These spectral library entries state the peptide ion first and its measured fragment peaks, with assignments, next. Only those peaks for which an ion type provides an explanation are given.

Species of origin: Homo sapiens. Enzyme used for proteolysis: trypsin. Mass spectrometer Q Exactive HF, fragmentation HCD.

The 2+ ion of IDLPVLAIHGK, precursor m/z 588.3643
84.081;7 (K-NH3 immonium)
86.097;100 (L/I immonium)
110.072;27 (H immonium)
129.102;10 (y1-H2O)
130.086;3 (y1-NH3)
147.113;4 (y1)
201.123;33 (a2)
204.134;2 (y2)
229.118;19 (b2)
310.213;3 (int(LPV))
341.193;10 (y3)
342.202;3 (b3)
381.250;3 (int(PVLA))
417.762;16 (y8 2+)
454.278;3 (y4)
474.306;2 (y9 2+)
494.336;3 (int(PVLAI))
525.319;6 (y5)
631.389;4 (int(PVLAIH))
638.401;12 (y6)
737.477;6 (y7)
834.522;27 (y8)
947.607;2 (y9)
1062.622;2 (y10)
Confidence: very high, 99%

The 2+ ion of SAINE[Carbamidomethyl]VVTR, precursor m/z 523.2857
86.097;100 (L/I immonium)
131.082;11 (a2)
158.092;3 (y1-NH3)
159.077;14 (b2)
175.119;20 (y1)
228.134;5 (int(IN))
276.167;3 (y2)
301.114;7 (int(NE[Carbamidomethyl]))
375.238;9 (y3)
474.303;9 (y4)
660.368;14 (y5)
774.409;38 (y6)
887.489;9 (y7)
Confidence: high, 90%

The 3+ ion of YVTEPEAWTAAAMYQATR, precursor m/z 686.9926
159.092;39 (W immonium)
175.119;51 (y1)
235.144;71 (a2)
244.131;11 (int(TAA))
263.140;29 (b2)
276.166;13 (y2)
298.140;25 (int(PEA))
347.205;18 (y3)
456.227;9 (y8 2+)
458.235;13 (y4-NH3)
475.269;35 (y4)
484.219;15 (int(PEAW))
621.303;9 (y5-NH3)
638.324;89 (y5)
769.366;80 (y6)
772.345;9 (b7-H2O)
790.366;15 (b7)
840.403;100 (y7)
911.440;81 (y8)
948.460;11 (y17 2+)
958.438;14 (b8-H2O)
965.454;11 (y9-NH3)
982.479;51 (y9)
1059.495;15 (b9-H2O)
1083.521;33 (y10)
1269.607;10 (y11)
Confidence: very high, 99%

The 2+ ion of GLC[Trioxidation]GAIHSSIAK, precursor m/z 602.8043
84.081;8 (K-NH3 immonium)
86.097;24 (L/I immonium)
110.072;7 (H immonium)
129.102;17 (y1-H2O)
130.086;10 (y1-NH3)
143.118;34 (a2)
147.113;25 (y1)
171.112;9 (b2)
200.140;4 (y2-H2O)
218.150;30 (y2)
225.097;2 (int(HS))
251.150;2 (int(IH))
280.060;7 (int(C[Trioxidation]GA))
321.683;17 (y6 2+)
331.233;9 (y3)
369.710;2 (y7-NH3 2+)
378.226;18 (y7 2+)
379.128;3 (b4)
379.207;4 (int(GAIH))
413.743;23 (y8 2+)
418.270;5 (y4)
422.169;7 (a5)
433.247;4 (y9-H2O 2+)
442.254;100 (y9 2+)
450.165;5 (b5)
505.300;21 (y5)
508.750;2 (y10-H2O 2+)
517.752;29 (y10 2+)
624.350;5 (y6-H2O)
642.357;46 (y6)
755.440;18 (y7)
826.471;5 (y8)
883.495;9 (y9)
1034.496;9 (y10)
Confidence: high, 90%